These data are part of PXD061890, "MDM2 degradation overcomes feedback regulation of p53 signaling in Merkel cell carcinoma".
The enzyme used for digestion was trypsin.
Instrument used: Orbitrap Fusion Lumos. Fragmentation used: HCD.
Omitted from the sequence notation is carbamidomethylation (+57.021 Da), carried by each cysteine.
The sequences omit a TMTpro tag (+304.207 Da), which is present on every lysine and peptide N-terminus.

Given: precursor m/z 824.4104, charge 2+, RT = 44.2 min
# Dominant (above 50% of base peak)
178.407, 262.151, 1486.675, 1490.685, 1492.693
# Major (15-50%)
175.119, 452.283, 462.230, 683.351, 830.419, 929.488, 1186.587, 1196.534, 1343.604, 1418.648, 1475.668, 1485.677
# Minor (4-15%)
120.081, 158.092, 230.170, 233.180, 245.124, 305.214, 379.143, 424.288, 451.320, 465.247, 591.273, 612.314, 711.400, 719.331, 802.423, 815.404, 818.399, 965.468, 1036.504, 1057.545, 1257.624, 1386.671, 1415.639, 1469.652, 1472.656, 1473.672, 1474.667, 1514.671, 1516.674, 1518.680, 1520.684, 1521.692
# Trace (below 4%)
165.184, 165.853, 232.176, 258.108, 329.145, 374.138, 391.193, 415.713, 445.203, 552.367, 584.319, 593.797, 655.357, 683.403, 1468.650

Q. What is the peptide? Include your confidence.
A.
- FCAFVQEAESR (0.99)

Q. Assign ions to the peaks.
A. [(120.081, "F immonium"), (158.092, "y1-17"), (175.119, "y1"), (245.124, "y2-17"), (258.108, "internal QE"), (262.151, "y2"), (305.214, "tag ion"), (329.145, "internal QEA"), (379.143, "internal CAF"), (391.193, "y3"), (424.288, "a1"), (445.203, "y4-17"), (452.283, "b1"), (462.230, "y4"), (584.319, "a2"), (591.273, "y5"), (612.314, "b2"), (655.357, "a3"), (683.351, "b3"), (719.331, "y6"), (802.423, "a4"), (815.404, "prec-18^2+"), (818.399, "y7"), (830.419, "b4"), (929.488, "b5"), (965.468, "y8"), (1036.504, "y9"), (1057.545, "b6"), (1186.587, "b7"), (1196.534, "y10"), (1257.624, "b8"), (1386.671, "b9")]

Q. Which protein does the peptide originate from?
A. Rho guanine nucleotide exchange factor 1 (ARHGEF1, Q92888), residues 536 to 546.